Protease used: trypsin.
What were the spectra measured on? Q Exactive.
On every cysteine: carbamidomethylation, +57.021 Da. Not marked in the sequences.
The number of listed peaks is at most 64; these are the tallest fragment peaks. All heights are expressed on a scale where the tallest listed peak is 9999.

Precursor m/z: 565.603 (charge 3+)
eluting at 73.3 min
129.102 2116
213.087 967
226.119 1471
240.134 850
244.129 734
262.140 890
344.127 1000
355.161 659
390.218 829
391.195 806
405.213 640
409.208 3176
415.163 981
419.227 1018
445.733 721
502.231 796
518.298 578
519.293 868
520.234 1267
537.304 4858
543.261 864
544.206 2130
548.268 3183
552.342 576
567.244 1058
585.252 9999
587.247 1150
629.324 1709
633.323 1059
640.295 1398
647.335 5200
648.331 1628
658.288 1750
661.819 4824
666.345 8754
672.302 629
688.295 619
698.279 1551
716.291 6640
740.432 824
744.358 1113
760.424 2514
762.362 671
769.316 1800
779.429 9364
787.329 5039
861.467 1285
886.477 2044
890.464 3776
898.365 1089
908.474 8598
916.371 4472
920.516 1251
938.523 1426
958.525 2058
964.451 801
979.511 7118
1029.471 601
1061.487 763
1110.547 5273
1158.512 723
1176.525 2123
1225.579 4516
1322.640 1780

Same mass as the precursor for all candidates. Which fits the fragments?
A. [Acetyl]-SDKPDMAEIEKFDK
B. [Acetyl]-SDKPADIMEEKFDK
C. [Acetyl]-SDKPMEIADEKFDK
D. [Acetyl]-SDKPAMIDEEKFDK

[Acetyl]-SDKPDMAEIEKFDK, listed as A. The b and y ions that match come to 16 for A, 9 for B, 10 for C and 10 for D.

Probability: 99%
Interpreted peaks: y1-18 = 129.102, internal PD = 213.087, y2-18 = 244.129, y2 = 262.140, internal PDM = 344.127, b3-18 = 355.161, y6^2 = 390.218, y3-18 = 391.195, internal EKF = 405.213, y3 = 409.208, internal PDMA = 415.163, y7-18^2 = 445.733, internal IEKF = 518.298, y4-18 = 519.293, y4 = 537.304, internal PDMAE = 544.206, b5-18 = 567.244, b5 = 585.252, y5-18 = 648.331, y11^2 = 661.819, y5 = 666.345, a6 = 688.295, b6-18 = 698.279, b6 = 716.291, b7-18 = 769.316, y6 = 779.429, b7 = 787.329, y7-18 = 890.464, b8-18 = 898.365, y7 = 908.474, b8 = 916.371, y8 = 979.511, y9 = 1110.547, y10 = 1225.579, y11 = 1322.640